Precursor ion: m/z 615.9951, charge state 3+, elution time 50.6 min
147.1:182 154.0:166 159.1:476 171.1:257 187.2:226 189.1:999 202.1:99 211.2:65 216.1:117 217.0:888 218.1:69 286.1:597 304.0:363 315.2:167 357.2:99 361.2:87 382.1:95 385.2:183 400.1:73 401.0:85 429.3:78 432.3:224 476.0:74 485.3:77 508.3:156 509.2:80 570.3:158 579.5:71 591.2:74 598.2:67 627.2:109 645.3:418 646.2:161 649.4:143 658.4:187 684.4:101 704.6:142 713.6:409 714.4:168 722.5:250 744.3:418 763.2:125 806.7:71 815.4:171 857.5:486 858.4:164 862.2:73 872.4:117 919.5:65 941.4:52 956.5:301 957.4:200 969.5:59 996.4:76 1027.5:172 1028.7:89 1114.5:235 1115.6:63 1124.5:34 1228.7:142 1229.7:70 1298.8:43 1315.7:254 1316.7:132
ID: SESVQSNSAVLVHFTLK
Estimated confidence: secure
Chemical formula: C81H132N22O27
Calculated mass: 1844.9632 Da
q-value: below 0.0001
Measured neutral mass: 1844.963 Da
Order not shown by the fragments: S1-E2, T15-L16
Fragment matches:
189.1	a2
217.0	b2
286.1	b3-H2O
857.5	y7
744.3	y6
645.3	y5
304.0	b3
956.5	y8
1315.7	y12
722.5	y13^2
1114.5	y10
957.4	y8+i
658.4	y12^2
385.2	b4-H2O
147.1	y1
1027.5	y9
815.4	y15^2
858.4	y7+i
646.2	y5+i
508.3	y4
649.4	y12-H2O^2
1228.7	y11
1316.7	y12+i
627.2	y5-H2O
202.1	b4^2
1028.7	y9+i
361.2	y3
401.0	b8-H2O^2
429.3	y7^2
1229.7	y11+i
1115.6	y10+i

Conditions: Proteolysis was carried out with trypsin. Recorded with HCD fragmentation (instrument: Orbitrap Fusion). Fragment masses are of low resolution, good to about 0.5 m/z.